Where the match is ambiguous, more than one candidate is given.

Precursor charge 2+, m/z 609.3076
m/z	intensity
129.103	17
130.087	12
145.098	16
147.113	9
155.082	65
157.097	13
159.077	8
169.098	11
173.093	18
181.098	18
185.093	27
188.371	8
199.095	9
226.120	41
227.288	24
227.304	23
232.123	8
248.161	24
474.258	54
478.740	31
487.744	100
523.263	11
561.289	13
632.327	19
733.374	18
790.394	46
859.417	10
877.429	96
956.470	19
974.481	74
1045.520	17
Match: ATAPSGTASPETK (high, 90%)
Modified residues: none; Chemical formula: C50H84N14O21; Monoisotopic mass: 1216.5935 Da; Share of listed intensity explained: 90%; Bond coverage: 10 of 12; Observed mass: 1216.601 Da
Peak identities:
* 487.744 = y10 2+
* 877.429 = y9
* 974.481 = y10
* 155.082 = b2-H2O
* 474.258 = y4
* 790.394 = y8
* 226.120 = b3-H2O
* 478.740 = y10-H2O 2+
* 185.093 = PS internal
* 248.161 = y2
* 632.327 = y6
* 956.470 = y10-H2O
* 173.093 = b2
* 733.374 = y7
* 129.103 = y1-H2O
* 1045.520 = y11
* 145.098 = a2
* 157.097 = PS-CO internal
* 561.289 = y5
* 130.087 = y1-NH3
* 523.263 = y11 2+
* 169.098 = AP internal
* 859.417 = y9-H2O
* 147.113 = y1
* 159.077 = GT internal

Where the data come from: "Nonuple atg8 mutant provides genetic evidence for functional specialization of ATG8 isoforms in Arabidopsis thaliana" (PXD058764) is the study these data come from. The sample derives from Arabidopsis thaliana. Recorded for this sample: strain: Col-0; material: seedlings, 7-day-old; extract: streptavidin pull-down of biotinylated proteins, on-bead trypsin digest. Peptides were produced with trypsin as the protease. Fragmentation by HCD; spectra measured on Orbitrap Exploris 480.